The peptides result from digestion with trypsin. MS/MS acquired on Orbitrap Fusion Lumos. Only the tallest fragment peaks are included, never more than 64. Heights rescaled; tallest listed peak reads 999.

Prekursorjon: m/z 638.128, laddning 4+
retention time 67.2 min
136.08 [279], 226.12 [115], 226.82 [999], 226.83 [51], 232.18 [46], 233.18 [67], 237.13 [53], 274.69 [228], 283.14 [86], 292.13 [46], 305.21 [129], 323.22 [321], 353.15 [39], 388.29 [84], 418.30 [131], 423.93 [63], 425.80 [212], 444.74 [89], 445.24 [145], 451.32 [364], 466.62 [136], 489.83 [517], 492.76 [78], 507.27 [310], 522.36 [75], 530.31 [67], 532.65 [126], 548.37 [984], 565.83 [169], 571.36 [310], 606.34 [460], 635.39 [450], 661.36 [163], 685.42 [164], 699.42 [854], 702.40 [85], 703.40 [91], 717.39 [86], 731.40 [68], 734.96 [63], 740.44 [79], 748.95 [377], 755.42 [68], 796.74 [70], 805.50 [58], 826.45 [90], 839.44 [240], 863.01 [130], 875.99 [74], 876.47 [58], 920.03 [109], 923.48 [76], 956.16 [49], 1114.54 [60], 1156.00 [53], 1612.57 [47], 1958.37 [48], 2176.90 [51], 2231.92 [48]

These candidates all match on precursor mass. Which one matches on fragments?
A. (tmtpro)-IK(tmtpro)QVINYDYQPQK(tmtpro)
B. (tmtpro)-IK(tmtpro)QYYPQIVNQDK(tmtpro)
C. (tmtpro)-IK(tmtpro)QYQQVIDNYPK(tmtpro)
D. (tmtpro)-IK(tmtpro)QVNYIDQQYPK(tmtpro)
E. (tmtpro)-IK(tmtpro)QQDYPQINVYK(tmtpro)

C ((tmtpro)-IK(tmtpro)QYQQVIDNYPK(tmtpro)).

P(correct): 0.99
Assigned peaks: 136.08 = immonium Y, 274.69 = y2^2, 292.13 = int(QY), 305.21 = tag ion, 418.30 = b1, 425.80 = b2^2, 451.32 = y1, 489.83 = b3^2, 548.37 = y2, 571.36 = b4^2, 635.39 = b5^2, 699.42 = b6^2, 740.44 = b7-17^2, 748.95 = b7^2, 805.50 = b8^2, 863.01 = b9^2, 920.03 = b10^2, 923.48 = y5-17